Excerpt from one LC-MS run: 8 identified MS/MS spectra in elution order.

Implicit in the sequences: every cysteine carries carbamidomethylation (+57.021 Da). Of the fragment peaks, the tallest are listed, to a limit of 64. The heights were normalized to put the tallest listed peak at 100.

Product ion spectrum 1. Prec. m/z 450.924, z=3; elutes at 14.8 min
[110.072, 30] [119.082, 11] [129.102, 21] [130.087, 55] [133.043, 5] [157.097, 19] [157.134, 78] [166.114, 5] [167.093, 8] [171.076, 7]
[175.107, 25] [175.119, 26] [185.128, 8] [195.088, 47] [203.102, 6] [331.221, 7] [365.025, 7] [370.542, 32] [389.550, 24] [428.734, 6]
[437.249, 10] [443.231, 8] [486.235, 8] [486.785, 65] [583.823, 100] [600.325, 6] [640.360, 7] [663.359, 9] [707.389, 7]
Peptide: ALGHVQSVVERR (very high, 99%)
Mods: none
Chemical formula: C57H99N21O17
Matched intensity: 71%
Bonds covered: 7 of 11
Organism: Caulobacter vibrioides
Residues whose order the peaks leave open: Q6-E10
Interpreted peaks:
175.119,y(1)
331.221,y(2)
166.114,y(2)^2+
437.249,y(7)^2+
486.785,y(8)^2+
370.542,y(9)^3+
583.823,y(10)^2+
389.550,y(10)^3+
640.360,y(11)^2+
185.128,b(2)
443.231,y(3)-NH3
428.734,y(7)-NH3^2+
157.134,a(2)
167.093,GH-CO internal
195.088,GH internal
110.072,H immonium

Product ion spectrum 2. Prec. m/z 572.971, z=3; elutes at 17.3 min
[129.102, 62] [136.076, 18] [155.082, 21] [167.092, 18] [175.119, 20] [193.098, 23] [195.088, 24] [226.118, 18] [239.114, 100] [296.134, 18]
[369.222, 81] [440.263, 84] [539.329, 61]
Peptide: THGPVLSEDNKVAPPR (high, 90%)
Mods: none
Chemical formula: C74H121N23O24
Matched intensity: 78%
Bonds covered: 6 of 15
Organism: Caulobacter vibrioides
Residues whose order the peaks leave open: T1-H2, P4-K11
Interpreted peaks:
175.119,y(1)
369.222,y(3)
440.263,y(4)
539.329,y(5)
239.114,b(2)
296.134,b(3)
155.082,GP internal
167.092,HG-CO internal
195.088,HG internal

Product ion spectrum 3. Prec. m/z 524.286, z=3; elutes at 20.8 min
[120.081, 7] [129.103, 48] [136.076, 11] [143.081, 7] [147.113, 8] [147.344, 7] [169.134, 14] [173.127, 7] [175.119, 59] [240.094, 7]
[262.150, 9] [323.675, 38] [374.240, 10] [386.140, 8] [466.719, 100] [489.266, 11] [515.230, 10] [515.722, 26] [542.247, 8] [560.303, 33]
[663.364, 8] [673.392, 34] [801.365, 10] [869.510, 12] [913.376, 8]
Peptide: AAKESNTPVIADGGIK (high, 90%)
Mods: none
Chemical formula: C67H115N19O24
Matched intensity: 33%
Bonds covered: 7 of 15
Organism: Caulobacter vibrioides
Residues whose order the peaks leave open: K3-T7, P8-V9, G13-I15
Interpreted peaks:
147.113,y(1)
374.240,y(4)
489.266,y(5)
560.303,y(6)
673.392,y(7)
869.510,y(9)
143.081,b(2)
129.103,y(1)-H2O

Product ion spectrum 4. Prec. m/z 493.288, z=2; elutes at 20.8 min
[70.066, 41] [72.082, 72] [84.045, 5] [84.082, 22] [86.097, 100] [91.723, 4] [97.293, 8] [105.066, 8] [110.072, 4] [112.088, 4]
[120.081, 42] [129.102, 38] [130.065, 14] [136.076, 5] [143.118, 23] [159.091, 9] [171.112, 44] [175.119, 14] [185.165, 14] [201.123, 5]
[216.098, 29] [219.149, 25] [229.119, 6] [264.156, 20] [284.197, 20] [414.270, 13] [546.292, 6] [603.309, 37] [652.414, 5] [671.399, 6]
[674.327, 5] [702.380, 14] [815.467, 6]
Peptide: VALVGPTGSGK (high, 90%)
Mods: none
Chemical formula: C43H76N12O14
Matched intensity: 63%
Bonds covered: 4 of 10
Organism: Caulobacter vibrioides
Residues whose order the peaks leave open: V1-A2, P6-K11
Interpreted peaks:
546.292,y(6)
603.309,y(7)
702.380,y(8)
815.467,y(9)
171.112,b(2)
284.197,b(3)
129.102,y(1)-H2O
143.118,a(2)
70.066,P immonium
72.082,V immonium
84.082,K-NH3 immonium
86.097,L/I immonium

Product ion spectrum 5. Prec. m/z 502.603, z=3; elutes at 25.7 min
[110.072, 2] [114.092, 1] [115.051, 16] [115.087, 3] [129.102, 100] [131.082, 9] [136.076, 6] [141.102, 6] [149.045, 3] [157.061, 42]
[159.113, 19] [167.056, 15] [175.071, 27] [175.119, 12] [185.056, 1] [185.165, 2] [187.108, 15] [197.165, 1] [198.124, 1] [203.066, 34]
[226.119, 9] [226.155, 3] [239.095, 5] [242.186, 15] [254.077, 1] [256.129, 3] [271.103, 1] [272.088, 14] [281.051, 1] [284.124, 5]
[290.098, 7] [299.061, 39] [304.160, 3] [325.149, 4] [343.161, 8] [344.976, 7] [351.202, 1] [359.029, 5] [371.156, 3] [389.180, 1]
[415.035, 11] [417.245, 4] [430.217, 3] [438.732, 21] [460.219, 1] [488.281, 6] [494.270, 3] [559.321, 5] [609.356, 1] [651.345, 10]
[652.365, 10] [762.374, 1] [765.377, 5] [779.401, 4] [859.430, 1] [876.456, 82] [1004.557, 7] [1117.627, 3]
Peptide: SDSVIKPQYAIER (very high, 99%)
Mods: none
Chemical formula: C66H108N18O22
Matched intensity: 53%
Bonds covered: 11 of 12
Organism: Caulobacter vibrioides
Residues whose order the peaks leave open: S1-D2
Interpreted peaks:
175.119,y(1)
304.160,y(2)
417.245,y(3)
488.281,y(4)
651.345,y(5)
779.401,y(6)
876.456,y(7)
438.732,y(7)^2+
1004.557,y(8)
1117.627,y(9)
559.321,y(9)^2+
652.365,y(11)^2+
203.066,b(2)
290.098,b(3)
762.374,y(6)-NH3
859.430,y(7)-NH3
430.217,y(7)-NH3^2+
494.270,y(8)-NH3^2+
185.056,b(2)-H2O
272.088,b(3)-H2O
371.156,b(4)-H2O
175.071,a(2)
159.113,SV-CO internal
187.108,SV internal
198.124,PQ-CO internal
226.119,PQ internal
226.155,KP internal
242.186,IK internal
389.180,PQY internal
460.219,PQYA internal
136.076,Y immonium

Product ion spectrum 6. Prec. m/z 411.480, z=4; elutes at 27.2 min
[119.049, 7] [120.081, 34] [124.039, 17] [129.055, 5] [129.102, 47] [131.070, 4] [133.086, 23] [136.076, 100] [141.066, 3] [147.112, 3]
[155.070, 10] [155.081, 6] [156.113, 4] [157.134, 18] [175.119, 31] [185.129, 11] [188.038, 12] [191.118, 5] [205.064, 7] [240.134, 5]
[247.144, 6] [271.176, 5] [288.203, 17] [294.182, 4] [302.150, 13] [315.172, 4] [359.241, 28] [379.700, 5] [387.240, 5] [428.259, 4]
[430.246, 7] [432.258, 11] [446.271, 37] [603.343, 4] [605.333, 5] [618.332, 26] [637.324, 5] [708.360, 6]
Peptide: KYLAEKPGFYSAIR (high, 90%)
Mods: none
Chemical formula: C78H119N19O20
Matched intensity: 59%
Bonds covered: 5 of 13
Organism: Caulobacter vibrioides
Residues whose order the peaks leave open: K1-E5, K6-Y10
Interpreted peaks:
175.119,y(1)
288.203,y(2)
359.241,y(3)
446.271,y(4)
605.333,b(5)
271.176,y(2)-NH3
428.259,y(4)-H2O
387.240,b(3)-H2O
155.081,PG internal
157.134,LA-CO internal
185.129,LA internal
302.150,PGF internal
430.246,KPGF internal
120.081,F immonium
136.076,Y immonium

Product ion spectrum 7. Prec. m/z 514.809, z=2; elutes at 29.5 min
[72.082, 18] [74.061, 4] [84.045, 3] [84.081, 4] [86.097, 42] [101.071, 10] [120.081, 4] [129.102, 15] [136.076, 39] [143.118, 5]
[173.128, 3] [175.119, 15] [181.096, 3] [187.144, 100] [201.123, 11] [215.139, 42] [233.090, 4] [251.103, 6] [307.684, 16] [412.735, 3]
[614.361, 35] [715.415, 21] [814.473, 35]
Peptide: TIVTPGALTR (high, 90%)
Mods: none
Chemical formula: C45H81N13O14
Matched intensity: 78%
Bonds covered: 4 of 9
Organism: Caulobacter vibrioides
Residues whose order the peaks leave open: T1-I2, P5-T9
Interpreted peaks:
175.119,y(1)
614.361,y(6)
307.684,y(6)^2+
715.415,y(7)
814.473,y(8)
215.139,b(2)
74.061,a(1)
187.144,a(2)
173.128,VT-CO internal
201.123,VT internal
72.082,V immonium
86.097,L/I immonium

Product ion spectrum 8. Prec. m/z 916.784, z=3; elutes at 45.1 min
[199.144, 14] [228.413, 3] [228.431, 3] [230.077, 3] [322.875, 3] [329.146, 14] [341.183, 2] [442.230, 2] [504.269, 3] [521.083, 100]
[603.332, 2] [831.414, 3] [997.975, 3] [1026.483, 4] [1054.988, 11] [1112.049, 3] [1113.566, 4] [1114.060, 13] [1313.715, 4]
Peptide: VVVNDLGGSMDGSGGSSEAAQKVVDEIK (high, 90%)
Mods: none
Chemical formula: C113H190N32O45S
Matched intensity: 29%
Bonds covered: 7 of 27
Organism: Caulobacter vibrioides
Residues whose order the peaks leave open: V3-L6, S9-D11, G12-V23, D25-K28
Interpreted peaks:
504.269,y(4)
603.332,y(5)
831.414,y(17)^2+
997.975,y(20)^2+
1026.483,y(21)^2+
1054.988,y(22)^2+
199.144,b(2)
329.146,VND internal
442.230,VNDL internal

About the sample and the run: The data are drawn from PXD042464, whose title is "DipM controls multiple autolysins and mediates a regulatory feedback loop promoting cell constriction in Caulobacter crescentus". The sample originates from Caulobacter vibrioides. Recorded for this sample: strain: NA1000 derivative; material: cells; extract: anti-FLAG co-immunoprecipitation after formaldehyde crosslinking. Proteolytic enzyme: trypsin. The measurements used Q Exactive Plus as the mass spectrometer and HCD for fragmentation.